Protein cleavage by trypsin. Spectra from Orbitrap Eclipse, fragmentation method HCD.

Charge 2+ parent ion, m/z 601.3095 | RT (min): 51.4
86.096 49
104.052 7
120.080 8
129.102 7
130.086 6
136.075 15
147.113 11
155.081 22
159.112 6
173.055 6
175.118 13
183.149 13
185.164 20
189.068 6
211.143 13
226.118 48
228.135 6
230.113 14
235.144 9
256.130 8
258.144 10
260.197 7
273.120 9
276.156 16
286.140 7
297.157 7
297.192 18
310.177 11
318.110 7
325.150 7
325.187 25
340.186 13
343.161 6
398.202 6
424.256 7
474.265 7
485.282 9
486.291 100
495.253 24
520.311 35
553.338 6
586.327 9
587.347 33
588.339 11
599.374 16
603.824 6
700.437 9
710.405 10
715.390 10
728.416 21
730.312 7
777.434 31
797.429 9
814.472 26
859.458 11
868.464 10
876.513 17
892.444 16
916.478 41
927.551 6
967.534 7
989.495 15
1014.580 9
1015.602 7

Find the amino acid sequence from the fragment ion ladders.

The neutral mass of the precursor (m/z 601.3095, 2+) is 1200.604 Da.

From the C-terminus, the y series, with water plus one proton (19.018) as its origin:
y1 147.113: +128.095 = K
y2 276.156: +129.043 = E
y4 486.291: +210.135 = a gap consistent with L/I + P
y5 599.374: +113.083 = L/I
y6 728.416: +129.042 = E
y7 859.458: +131.042 = M
y8 916.478: +57.020 = G
Delta mass, final y ion to intact peptide (MH+): 285.13 = a gap consistent with E + R, or V + W

For the b series, read from the N-terminus and start from a proton (1.007):
b2 173.055: +172.048 = a gap consistent with D + G
b3 286.140: +113.085 = L/I
b4 343.161: +57.021 = G

What the steps support is <gap 172.048>LGMEL<gap 210.135>EK; they leave the rest open. L is written for L/I.

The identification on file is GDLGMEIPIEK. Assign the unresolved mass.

GD weighs 172.048, for the gap of 172.048.
PI weighs 210.137, for the gap of 210.135.
The peptide's calculated mass is 1200.606 Da.

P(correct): 99%
Annotated peaks: 86.096 imm(L/I) | 104.052 imm(M) | 129.102 y1-18 | 130.086 y1-17 | 147.113 y1 | 173.055 b2 | 258.144 a3 | 276.156 y2 | 286.140 b3 | 318.110 internal-GME | 325.150 b4-18 | 340.186 internal-EIP | 343.161 b4 | 486.291 y4 | 599.374 y5 | 710.405 y6-18 | 728.416 y6 | 859.458 y7 | 916.478 y8